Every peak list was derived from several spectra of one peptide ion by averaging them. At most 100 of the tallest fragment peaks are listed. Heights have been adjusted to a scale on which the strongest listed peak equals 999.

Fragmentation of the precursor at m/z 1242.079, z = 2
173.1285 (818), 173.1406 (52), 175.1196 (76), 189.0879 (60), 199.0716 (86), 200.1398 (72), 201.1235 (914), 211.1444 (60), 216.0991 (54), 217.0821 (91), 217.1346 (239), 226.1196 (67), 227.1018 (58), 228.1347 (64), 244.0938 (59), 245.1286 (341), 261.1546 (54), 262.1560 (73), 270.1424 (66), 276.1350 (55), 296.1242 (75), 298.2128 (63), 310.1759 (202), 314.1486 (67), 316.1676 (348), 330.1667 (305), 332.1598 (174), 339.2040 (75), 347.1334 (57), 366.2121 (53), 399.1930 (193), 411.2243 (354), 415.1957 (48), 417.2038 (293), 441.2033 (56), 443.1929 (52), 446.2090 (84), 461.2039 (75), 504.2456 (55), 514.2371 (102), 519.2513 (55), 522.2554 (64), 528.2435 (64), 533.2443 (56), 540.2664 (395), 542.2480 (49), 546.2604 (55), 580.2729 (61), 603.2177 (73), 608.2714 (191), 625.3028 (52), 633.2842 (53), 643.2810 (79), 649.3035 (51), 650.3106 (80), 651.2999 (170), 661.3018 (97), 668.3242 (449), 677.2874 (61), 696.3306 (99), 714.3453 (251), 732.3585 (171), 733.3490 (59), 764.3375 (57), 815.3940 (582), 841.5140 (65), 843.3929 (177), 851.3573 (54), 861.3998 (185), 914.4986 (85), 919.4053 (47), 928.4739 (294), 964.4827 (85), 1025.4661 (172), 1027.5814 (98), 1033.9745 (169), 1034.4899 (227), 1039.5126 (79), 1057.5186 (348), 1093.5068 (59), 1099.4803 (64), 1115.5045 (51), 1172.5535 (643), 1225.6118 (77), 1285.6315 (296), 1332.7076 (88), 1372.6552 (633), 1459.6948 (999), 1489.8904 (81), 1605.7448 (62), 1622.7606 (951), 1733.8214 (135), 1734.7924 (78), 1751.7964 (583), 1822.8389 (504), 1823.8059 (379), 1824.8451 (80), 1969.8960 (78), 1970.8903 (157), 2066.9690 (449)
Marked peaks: 1459.6948 (y12), 1622.7606 (y13), 201.1235 (b2), 173.1285 (a2), 1172.5535 (y9), 1372.6552 (y11), 1751.7964 (y14), 815.3940 (y6), 1822.8389 (y15), 2066.9690 (y17), 668.3242 (y5), 540.2664 (y4), 411.2243 (y3), 316.1676 (internal PFA), 1057.5186 (y8), 245.1286 (internal PF), 330.1667 (b3), 1285.6315 (y10), 928.4739 (y7), 417.2038 (b4), 714.3453 (b7-18), 217.1346 (internal PF-28), 1034.4899 (y17^2 M+1), 310.1759 (y2), 399.1930 (b4-18), 608.2714 (internal PFAEY), 861.3998 (b8), 843.3929 (b8-18), 332.1598 (internal SPF), 1025.4661 (y17-17^2), 732.3585 (b7), 651.2999 (y5-17), 1033.9745 (y17^2), 1970.8903 (y16 M+1), 217.0821 (internal ES), 199.0716 (internal ES-18), 650.3106 (y5-18), 1039.5126 (y8-18), 1734.7924 (y14-17), 1969.8960 (y16), 461.2039 (internal ESPF), 314.1486 (internal SPF-18), 522.2554 (y4-18), 1605.7448 (y13-17), 189.0879 (internal ES-28), 276.1350 (internal FQ)
Proposed sequence: TVESPFAEYSSLDELFQETYK (very strong, 99%)
Molecular formula: C113H163N23O40
Share of listed intensity explained: 78%
Backbone bonds with an ion: 18 of 20
From protein: Bacterial non-heme ferritin (ftnA, P0A998)
Location: 72-92

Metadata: Origin (species): Escherichia coli. The technique used to fragment the peptides was HCD.